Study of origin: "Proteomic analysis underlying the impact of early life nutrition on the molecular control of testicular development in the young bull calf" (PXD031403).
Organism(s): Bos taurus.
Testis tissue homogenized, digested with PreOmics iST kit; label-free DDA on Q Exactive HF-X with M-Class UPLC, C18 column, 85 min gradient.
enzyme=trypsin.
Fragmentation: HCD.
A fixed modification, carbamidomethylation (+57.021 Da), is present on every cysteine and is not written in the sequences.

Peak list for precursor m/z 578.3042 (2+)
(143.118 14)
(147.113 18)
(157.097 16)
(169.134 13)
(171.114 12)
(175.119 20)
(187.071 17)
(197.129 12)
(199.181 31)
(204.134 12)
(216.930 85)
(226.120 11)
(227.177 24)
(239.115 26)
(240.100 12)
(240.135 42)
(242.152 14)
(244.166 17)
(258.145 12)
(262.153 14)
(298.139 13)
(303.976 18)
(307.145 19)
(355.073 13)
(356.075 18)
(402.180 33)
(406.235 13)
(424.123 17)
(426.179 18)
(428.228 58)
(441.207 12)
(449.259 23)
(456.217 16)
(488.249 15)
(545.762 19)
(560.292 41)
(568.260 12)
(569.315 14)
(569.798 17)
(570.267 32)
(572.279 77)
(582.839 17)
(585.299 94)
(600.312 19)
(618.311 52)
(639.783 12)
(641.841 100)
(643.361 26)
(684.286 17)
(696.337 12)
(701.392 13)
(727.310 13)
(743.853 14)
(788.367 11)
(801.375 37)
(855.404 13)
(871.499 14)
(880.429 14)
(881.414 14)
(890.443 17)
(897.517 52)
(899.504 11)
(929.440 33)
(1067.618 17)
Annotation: y1 +R at 175.119, y4 +PSE at 488.249, y5 +P at 585.299, y7 +SE at 801.375, y8 +Q at 929.440, b2 +IL at 227.177, y6-H2O at 696.337, y8-H2O++ at 456.217, a2 at 199.181, prec-NH3++ at 569.798
Candidates, best first:
#1 ILQSEPPSER 99%
Modified residues: none
Chemical formula: C49H82N14O18
Precursor error: +0.6 ppm
Cleavages seen: 5 of 9
Protein: Double-stranded RNA-binding protein Staufen homolog 1 (STAU1, A0AAA9S8L6)
Location: 253-262